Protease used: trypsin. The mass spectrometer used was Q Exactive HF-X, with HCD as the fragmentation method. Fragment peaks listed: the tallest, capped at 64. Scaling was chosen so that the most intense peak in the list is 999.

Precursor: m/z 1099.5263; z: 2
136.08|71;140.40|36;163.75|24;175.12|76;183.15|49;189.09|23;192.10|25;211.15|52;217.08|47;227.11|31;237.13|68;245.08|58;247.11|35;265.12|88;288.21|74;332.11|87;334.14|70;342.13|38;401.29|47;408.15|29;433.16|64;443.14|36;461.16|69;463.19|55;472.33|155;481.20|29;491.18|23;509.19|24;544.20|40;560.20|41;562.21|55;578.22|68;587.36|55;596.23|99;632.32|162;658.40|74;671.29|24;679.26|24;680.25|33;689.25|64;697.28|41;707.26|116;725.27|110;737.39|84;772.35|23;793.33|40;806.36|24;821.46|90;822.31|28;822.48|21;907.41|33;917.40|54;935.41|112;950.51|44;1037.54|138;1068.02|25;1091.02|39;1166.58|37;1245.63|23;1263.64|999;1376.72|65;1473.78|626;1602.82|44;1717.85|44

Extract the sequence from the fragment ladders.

The precursor m/z of 1099.5263 at charge 2+ translates to a neutral mass of 2197.038 Da.

y ladder, starting at 19.018 for water plus a proton, read from the C-terminus:
y1 175.12: +156.10 = R
y2 288.21: +113.09 = L/I
y3 401.29: +113.08 = L/I
y4 472.33: +71.04 = A
y5 587.36: +115.03 = D
y6 658.40: +71.04 = A
y7 821.46: +163.06 = Y
y8 950.51: +129.05 = E
y9 1037.54: +87.03 = S
y10 1166.58: +129.04 = E
y11 1263.64: +97.06 = P
y12 1376.72: +113.08 = L/I
y13 1473.78: +97.06 = P
y14 1602.82: +129.04 = E
y15 1717.85: +115.03 = D
Last y ion to whole peptide (MH+): 480.20 = an unassigned stretch

In the b series, reading runs from the N-terminus and begins at a proton (1.007):
b2 265.12: +264.11 = a gap (could be T + Y, in either order)
b4 481.20: +216.08 = a gap (could be C + L/I, or D + T, or E + S, in either order)
b5 596.23: +115.03 = D
b6 725.27: +129.04 = E
b8 935.41: +210.14 = a gap (could be L/I + P, in either order)

Combined: <264.11><216.08>DEPLPESEYADALLR. These steps give only the mass of each gap. I and L are not distinguished.

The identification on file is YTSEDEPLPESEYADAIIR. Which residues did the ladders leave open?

- YT: calculated 264.111, observed 264.11
- SE: calculated 216.075, observed 216.08
The peptide's calculated mass is 2197.006 Da.

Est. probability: 0.99
Ions assigned: 175.12 = y_1 +R; 288.21 = y_2 +I; 401.29 = y_3 +I; 472.33 = y_4 +A; 587.36 = y_5 +D; 658.40 = y_6 +A; 821.46 = y_7 +Y; 950.51 = y_8 +E; 1037.54 = y_9 +S; 1166.58 = y_10 +E; 1263.64 = y_11 +P; 632.32 = y_11(2+); 1376.72 = y_12 +L; 1473.78 = y_13 +P; 737.39 = y_13(2+); 1602.82 = y_14 +E; 1717.85 = y_15 +D; 265.12 = b_2 +YT; 481.20 = b_4 +SE; 596.23 = b_5 +D; 725.27 = b_6 +E; 935.41 = b_8 +PL; 1245.63 = y_11-18; 247.11 = b_2-18; 334.14 = b_3-18; 463.19 = b_4-18; 578.22 = b_5-18; 707.26 = b_6-18; 917.40 = b_8-18; 237.13 = a_2; 697.28 = a_6; 907.41 = a_8; 183.15 = internal PL-28; 189.09 = internal TS; 211.15 = internal PL; 217.08 = internal SE; 227.11 = internal EP; 245.08 = internal ED; 332.11 = internal SED; 342.13 = internal DEP; 433.16 = internal TSED; 461.16 = internal SEDE; 509.19 = internal ESEY; 136.08 = immonium Y